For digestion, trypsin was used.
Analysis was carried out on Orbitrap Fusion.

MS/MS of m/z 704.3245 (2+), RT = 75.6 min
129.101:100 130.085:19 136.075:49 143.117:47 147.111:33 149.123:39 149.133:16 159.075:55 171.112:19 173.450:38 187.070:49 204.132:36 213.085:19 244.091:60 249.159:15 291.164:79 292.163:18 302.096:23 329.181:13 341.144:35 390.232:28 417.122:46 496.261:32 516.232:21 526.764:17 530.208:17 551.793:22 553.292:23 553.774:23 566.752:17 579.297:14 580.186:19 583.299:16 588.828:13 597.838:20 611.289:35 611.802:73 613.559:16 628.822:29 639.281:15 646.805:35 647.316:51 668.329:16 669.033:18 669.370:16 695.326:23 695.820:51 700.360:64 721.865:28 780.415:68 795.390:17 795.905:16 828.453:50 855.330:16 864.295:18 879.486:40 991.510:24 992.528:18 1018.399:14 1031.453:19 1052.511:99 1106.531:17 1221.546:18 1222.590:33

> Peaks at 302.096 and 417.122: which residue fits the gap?
The separation is 115.026, consistent with aspartate (D) at residue mass 115.027.

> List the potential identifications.
  DADDYKFYVSGK 0.99

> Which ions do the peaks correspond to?
y1-H2O = 129.101, y1-NH3 = 130.085, Y immonium = 136.075, y1 = 147.111, a2 = 159.075, b2 = 187.070, y2 = 204.132, y3 = 291.164, int YK = 292.163, b3 = 302.096, y4 = 390.232, b4 = 417.122, y8^2+ = 496.261, y5 = 553.292, y9^2+ = 553.774, b5 = 580.186, y10^2+ = 611.289, y11^2+ = 646.805, y6 = 700.360, y7 = 828.453, y8 = 991.510, b8 = 1018.399, y9 = 1106.531

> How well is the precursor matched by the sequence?
The calculated m/z is 704.3250, so the error is -0.7 ppm.